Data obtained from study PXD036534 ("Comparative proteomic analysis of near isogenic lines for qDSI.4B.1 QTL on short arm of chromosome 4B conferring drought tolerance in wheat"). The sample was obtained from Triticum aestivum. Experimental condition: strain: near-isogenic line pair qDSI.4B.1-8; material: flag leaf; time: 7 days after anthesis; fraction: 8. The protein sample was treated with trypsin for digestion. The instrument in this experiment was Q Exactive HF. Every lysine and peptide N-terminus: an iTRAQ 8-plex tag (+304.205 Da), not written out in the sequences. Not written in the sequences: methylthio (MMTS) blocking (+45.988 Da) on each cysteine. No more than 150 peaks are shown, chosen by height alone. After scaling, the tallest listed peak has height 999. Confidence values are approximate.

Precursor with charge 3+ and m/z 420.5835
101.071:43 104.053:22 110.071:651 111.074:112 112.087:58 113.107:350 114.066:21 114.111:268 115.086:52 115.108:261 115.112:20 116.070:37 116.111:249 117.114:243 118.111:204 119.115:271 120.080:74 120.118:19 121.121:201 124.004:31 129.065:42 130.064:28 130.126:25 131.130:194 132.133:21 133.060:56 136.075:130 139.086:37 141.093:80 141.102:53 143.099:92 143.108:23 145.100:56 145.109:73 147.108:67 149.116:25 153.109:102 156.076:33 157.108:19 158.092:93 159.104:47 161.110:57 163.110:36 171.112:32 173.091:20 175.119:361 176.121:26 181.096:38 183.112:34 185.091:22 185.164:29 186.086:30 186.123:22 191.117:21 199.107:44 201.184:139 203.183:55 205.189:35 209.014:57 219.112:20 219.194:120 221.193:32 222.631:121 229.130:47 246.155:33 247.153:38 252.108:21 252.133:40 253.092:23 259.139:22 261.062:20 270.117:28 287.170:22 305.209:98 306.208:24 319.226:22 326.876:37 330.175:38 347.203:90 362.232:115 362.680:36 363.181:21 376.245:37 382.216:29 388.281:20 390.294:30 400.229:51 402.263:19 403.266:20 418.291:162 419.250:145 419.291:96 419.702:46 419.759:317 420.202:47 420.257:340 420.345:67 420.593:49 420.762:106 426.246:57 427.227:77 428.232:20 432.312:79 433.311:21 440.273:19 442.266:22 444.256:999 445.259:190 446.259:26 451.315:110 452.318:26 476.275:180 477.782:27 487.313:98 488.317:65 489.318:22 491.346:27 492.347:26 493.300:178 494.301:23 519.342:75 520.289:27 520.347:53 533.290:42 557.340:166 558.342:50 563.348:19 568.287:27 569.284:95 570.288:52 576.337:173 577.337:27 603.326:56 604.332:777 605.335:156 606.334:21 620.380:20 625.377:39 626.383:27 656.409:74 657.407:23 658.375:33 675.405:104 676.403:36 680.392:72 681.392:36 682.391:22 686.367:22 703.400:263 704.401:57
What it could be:
  GGGQVIPTAR	0.99
Mass error: -1.1 ppm
Share of listed intensity explained: 52%
Backbone bonds with an ion: 8 of 9
Residues the ladder does not order: none
Fragment annotation: Imm-Q at 101.071, Imm-R-NH3 at 112.087, reporter at 113.107, reporter at 114.111, reporter at 115.108, reporter at 115.112, reporter at 116.111, reporter at 117.114, reporter at 118.111, reporter at 119.115, reporter at 120.118, reporter at 121.121, y1-H2O+ at 157.108, y1-NH3+ at 158.092, internal PT-CO at 171.112, internal TA at 173.091, y1+ at 175.119, y1+ isotope at 176.121, internal PT-H2O at 181.096, internal GQ at 186.086, internal PT at 199.107, y4++ at 222.631, y2-NH3+ at 229.130, y2+ at 246.155, y3-NH3+ at 330.175, y3+ at 347.203, b1+ at 362.232, y4-H2O+ at 426.246, y4-NH3+ at 427.227, y4-NH3+ isotope at 428.232, y4+ at 444.256, y4+ isotope at 445.259, y4+ 2nd isotope at 446.259, b3+ at 476.275, y5+ at 557.340, y5+ isotope at 558.342, a4+ at 576.337, a4+ isotope at 577.337, b4+ at 604.332, b4+ isotope at 605.335, b4+ 2nd isotope at 606.334, y6+ at 656.409, y6+ isotope at 657.407, a5+ at 675.405, a5+ isotope at 676.403, b5-NH3+ at 686.367, b5+ at 703.400, b5+ isotope at 704.401